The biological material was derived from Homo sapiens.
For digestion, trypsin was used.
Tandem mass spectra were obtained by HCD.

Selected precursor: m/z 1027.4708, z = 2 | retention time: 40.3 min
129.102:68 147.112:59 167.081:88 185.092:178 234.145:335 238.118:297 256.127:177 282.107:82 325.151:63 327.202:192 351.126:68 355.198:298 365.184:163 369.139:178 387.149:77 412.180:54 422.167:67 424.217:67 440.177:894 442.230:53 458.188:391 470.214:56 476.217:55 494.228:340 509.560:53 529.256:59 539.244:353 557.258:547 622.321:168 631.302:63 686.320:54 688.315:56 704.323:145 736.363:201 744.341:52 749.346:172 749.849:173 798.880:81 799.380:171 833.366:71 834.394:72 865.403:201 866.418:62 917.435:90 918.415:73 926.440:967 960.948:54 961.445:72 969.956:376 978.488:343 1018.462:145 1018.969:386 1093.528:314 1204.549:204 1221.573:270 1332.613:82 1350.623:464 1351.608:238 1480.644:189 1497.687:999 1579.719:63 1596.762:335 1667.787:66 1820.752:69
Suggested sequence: DSPSAVFEQDLENKEMSK
Conf.: 0.99
Mods: none; Calculated monoisotopic mass: 2052.9310 Da; Precursor mass error: -1.9 ppm; Bonds covered: 16 of 17; Protein: Ubiquitin carboxyl-terminal hydrolase 38 (USP38, Q8NB14); Residues: 894-911; Species: Homo sapiens; Measured neutral mass: 2052.927 Da
Fragment ions: 147.112 [y1+], 234.145 [y2+], 365.184 [y3+], 494.228 [y4+], 622.321 [y5+], 736.363 [y6+], 865.403 [y7+], 978.488 [y8+], 1093.528 [y9+], 1221.573 [y10+], 1350.623 [y11+], 1497.687 [y12+], 749.346 [y12++], 1596.762 [y13+], 798.880 [y13++], 1667.787 [y14+], 834.394 [y14++], 926.440 [y16++], 969.956 [y17++], 387.149 [b4+], 458.188 [b5+], 557.258 [b6+], 704.323 [b7+], 833.366 [b8+], 129.102 [y1-H2O+], 476.217 [y4-H2O+], 1204.549 [y10-NH3+], 1332.613 [y11-H2O+], 1480.644 [y12-NH3+], 1579.719 [y13-NH3+], 917.435 [y16-H2O++], 960.948 [y17-H2O++], 282.107 [b3-H2O+], 369.139 [b4-H2O+], 440.177 [b5-H2O+], 539.244 [b6-H2O+], 686.320 [b7-H2O+], 1018.462 [precursor-H2O++], 167.081 [int. SP-H2O], 185.092 [int. SP], 238.118 [int. PSA-H2O], 256.127 [int. PSA], 355.198 [int. PSAV], 749.849 [y12++ isotope], 961.445 [y17-H2O++ isotope]